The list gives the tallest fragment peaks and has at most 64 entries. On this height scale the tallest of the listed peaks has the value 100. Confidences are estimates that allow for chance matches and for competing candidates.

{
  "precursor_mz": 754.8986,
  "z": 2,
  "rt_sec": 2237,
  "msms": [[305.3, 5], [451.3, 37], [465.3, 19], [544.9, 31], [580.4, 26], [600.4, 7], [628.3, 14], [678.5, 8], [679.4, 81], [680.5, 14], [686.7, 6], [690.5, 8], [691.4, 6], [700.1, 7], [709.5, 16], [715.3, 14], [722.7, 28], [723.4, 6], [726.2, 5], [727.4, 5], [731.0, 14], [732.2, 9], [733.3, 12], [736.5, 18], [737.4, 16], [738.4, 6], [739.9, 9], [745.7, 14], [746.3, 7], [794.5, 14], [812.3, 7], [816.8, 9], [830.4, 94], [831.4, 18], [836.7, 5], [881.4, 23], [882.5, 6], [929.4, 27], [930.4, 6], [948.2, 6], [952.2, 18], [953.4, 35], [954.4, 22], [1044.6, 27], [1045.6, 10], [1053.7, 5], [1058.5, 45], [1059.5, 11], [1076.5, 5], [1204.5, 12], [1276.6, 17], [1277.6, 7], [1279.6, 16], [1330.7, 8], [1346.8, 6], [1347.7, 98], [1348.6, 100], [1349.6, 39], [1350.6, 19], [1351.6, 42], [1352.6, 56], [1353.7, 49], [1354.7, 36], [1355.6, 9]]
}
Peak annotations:
451.3: y1 +K(+304.21)
580.4: y2 +E
679.4: y3 +V
794.5: y4 +D
881.4: y5 +S
1044.6: y6 +Y
465.3: b1 +(+304.21)-C(+57.02)
628.3: b2 +Y
715.3: b3 +S
830.4: b4 +D
929.4: b5 +V
1058.5: b6 +E
812.3: b4-H2O
600.4: a2
745.7: precursor-H2O 2+
680.5: y3 iso1
831.4: b4 iso1
882.5: y5 iso1
930.4: b5 iso1
1045.6: y6 iso1
1059.5: b6 iso1
Top hit: (+304.21)-C(+57.02)YSDVEK(+304.21), 99%
Mass error: -0.7 ppm | Backbone bonds with an ion: 6 of 6 | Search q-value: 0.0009 | Species: Homo sapiens | Residues whose order the peaks leave open: none

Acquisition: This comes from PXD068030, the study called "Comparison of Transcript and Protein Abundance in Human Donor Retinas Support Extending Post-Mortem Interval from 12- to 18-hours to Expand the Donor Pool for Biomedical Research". Taxon: Homo sapiens. The sample: material: retina (macular punch inferior to fovea); mixed in multiplex: post-mortem interval 12 h and 18 h, 7 donors; fraction: high pH fraction 22% acetonitrile. Digested with trypsin. Run on Orbitrap Eclipse, fragmented with CID. Expect fragment mass errors of up to 0.5 m/z.